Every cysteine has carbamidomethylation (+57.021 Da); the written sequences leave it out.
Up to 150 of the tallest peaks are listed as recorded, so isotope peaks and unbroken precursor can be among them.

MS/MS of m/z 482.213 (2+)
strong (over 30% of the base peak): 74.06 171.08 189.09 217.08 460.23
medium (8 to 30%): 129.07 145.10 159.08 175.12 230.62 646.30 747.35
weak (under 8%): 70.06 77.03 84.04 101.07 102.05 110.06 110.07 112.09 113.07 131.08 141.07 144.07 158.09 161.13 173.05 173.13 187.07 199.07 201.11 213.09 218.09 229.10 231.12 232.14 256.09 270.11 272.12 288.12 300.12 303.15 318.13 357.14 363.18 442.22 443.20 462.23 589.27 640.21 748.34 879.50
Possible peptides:
1. TDTGEPMGR 99%
Monoisotopic mass: 962.4127 Da; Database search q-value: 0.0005; Source protein: Heat shock protein HSP 90-alpha (Hsp90aa1, P07901); Taxon: Mus musculus; Precursor neutral mass: 962.411 Da; Residues whose order the peaks leave open: T1-D2
Fragment assignments: 175.12 = y1; 232.14 = y2; 363.18 = y3; 460.23 = y4; 230.62 = y4++; 589.27 = y5; 646.30 = y6; 747.35 = y7; 217.08 = b2; 318.13 = b3; 158.09 = y1-NH3; 442.22 = y4-H2O; 443.20 = y4-NH3; 199.07 = b2-H2O; 300.12 = b3-H2O; 357.14 = b4-H2O; 74.06 = a1; 189.09 = a2; 131.08 = int. TG-CO; 141.07 = int. TG-H2O; 159.08 = int. TG; 187.07 = int. GE; 201.11 = int. PM-CO; 229.10 = int. PM; 270.11 = int. TGE-H2O; 288.12 = int. TGE; 70.06 = imm P; 84.04 = imm E-H2O; 102.05 = imm E; 112.09 = imm R-NH3; 218.09 = b2 iso1; 231.12 = y4++ iso1

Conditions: Organism: Mus musculus. Proteins were subjected to digestion with trypsin. Measured on Q Exactive HF. Note that fragments of known charge are reported as if singly charged.